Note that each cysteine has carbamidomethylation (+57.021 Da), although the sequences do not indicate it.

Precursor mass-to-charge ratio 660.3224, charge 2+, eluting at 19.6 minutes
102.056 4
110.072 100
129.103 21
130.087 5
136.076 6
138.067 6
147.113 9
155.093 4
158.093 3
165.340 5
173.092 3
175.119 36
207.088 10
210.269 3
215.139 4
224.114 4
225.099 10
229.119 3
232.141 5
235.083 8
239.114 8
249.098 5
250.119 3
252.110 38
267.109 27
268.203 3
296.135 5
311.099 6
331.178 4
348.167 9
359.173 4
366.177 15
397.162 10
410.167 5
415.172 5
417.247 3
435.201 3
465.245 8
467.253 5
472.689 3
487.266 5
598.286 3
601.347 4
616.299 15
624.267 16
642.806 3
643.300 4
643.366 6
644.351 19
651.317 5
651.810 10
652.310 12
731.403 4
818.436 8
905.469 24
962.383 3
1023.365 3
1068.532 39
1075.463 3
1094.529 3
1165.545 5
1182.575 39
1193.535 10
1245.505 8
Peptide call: HNYSSSNILER 99%
Mods: none | Error: +2.8 ppm | Share of listed intensity explained: 54% | Protein: protein kinase C (LOC116292709, A0A6P8HJA4)
Annotated peaks: 102.056 -> imm(E), 110.072 -> imm(H), 136.076 -> imm(Y), 158.093 -> y1-NH3, 175.119 -> y1, 224.114 -> a2, 235.083 -> b2-NH3, 252.110 -> b2, 397.162 -> b3-H2O, 415.172 -> b3, 417.247 -> y3, 651.317 -> prec-H2O^2+, 651.810 -> prec-NH3^2+, 652.310 -> prec-NH3^2+ 13C, 731.403 -> y6, 818.436 -> y7, 905.469 -> y8, 1068.532 -> y9, 1165.545 -> y10-NH3, 1182.575 -> y10

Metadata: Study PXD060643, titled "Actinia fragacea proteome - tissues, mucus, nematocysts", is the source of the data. The sample analysed here came from Actinia fragacea. Sample details: extract: SDT buffer protein extract, trypsin digest. Enzyme: trypsin. Spectra from Q Exactive HF, fragmentation method HCD.